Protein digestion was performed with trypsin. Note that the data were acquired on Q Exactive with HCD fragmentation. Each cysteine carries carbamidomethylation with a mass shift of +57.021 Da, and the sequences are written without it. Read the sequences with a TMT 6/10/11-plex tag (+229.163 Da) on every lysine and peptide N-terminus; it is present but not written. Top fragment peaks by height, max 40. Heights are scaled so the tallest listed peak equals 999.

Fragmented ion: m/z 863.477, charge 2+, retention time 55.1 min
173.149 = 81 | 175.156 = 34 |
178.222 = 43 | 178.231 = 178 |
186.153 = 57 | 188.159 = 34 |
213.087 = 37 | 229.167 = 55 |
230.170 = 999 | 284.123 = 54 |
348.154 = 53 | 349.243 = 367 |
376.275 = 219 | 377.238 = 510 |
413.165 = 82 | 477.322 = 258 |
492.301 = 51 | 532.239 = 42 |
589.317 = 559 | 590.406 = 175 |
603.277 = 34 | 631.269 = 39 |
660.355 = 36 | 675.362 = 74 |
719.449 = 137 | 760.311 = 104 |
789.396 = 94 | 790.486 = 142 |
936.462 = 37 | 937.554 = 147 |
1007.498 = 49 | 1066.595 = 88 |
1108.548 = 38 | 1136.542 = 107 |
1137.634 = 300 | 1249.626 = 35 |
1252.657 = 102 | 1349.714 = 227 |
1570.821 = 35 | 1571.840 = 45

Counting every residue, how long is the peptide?
11 amino acid residues.

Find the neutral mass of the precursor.
1724.939 Da, i.e. (m/z − 1.00728) × 2.

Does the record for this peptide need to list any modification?
Yes. Modification entry: deamidation on N3.

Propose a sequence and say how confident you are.
FPN[Deamidated]AEFAEITK [99%]

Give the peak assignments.
cleaved tag (230.17); b3+ (589.32); b1+ (377.24); a1+ (349.24); y8+ (1137.63); y2+ (477.32); y10+ (1349.71); y1+ (376.28); y3+ (590.41); y6+ (937.55); y5+ (790.49); y4+ (719.45); b8+ (1136.54); y9+ (1252.66); b5+ (789.40); y7+ (1066.60); internal-PN[Deamidated]AE (413.17); y10++ (675.36); internal-PN[Deamidated]A (284.12); internal-AEF (348.15); b7+ (1007.50); internal-PN[Deamidated]AEFA (631.27); a8+ (1108.55); b6+ (936.46); internal-PN[Deamidated] (213.09); b4+ (660.36); b9+ (1249.63)

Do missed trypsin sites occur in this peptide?
No site was missed.

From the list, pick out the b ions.
b1, b3, b4, b5, b6, b7, b8 and b9.

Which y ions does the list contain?
y1, y2, y3, y4, y5, y6, y7, y8, y9 and y10.